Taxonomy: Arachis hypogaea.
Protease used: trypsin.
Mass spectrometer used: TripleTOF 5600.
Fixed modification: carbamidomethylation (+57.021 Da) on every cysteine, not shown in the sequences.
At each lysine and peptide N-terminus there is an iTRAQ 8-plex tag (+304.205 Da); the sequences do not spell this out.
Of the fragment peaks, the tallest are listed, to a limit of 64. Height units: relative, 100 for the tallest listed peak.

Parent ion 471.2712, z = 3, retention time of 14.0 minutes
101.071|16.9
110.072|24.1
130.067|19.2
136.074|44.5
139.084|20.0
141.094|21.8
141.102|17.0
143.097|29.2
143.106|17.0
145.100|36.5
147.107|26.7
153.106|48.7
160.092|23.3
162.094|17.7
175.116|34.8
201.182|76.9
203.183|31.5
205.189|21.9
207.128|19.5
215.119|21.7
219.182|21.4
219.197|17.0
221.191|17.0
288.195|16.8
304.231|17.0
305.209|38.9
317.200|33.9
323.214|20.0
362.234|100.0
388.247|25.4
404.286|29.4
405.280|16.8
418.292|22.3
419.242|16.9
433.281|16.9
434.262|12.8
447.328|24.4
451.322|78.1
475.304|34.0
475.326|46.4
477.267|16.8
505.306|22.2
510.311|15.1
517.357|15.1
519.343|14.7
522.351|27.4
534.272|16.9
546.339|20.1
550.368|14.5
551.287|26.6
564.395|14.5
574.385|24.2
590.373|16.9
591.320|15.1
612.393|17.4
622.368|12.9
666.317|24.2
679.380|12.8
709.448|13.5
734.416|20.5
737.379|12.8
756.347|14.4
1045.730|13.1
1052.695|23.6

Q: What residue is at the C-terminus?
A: Arginine, written R.

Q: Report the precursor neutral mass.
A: Taking the proton mass 1.00728 off the m/z and then multiplying by 3 gives 1410.792 Da.

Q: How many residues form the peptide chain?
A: Residues: 10.

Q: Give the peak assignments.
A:
362.234 → b(1)+
475.326 → b(2)+
136.074 → imm(Y)
305.209 → whole tag
175.116 → y(1)+
551.287 → y(4)+
447.328 → a(2)+
574.385 → b(3)+
666.317 → y(5)+
534.272 → y(4)-NH3+

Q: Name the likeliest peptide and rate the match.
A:
- GLVTADVNYR, probability 95%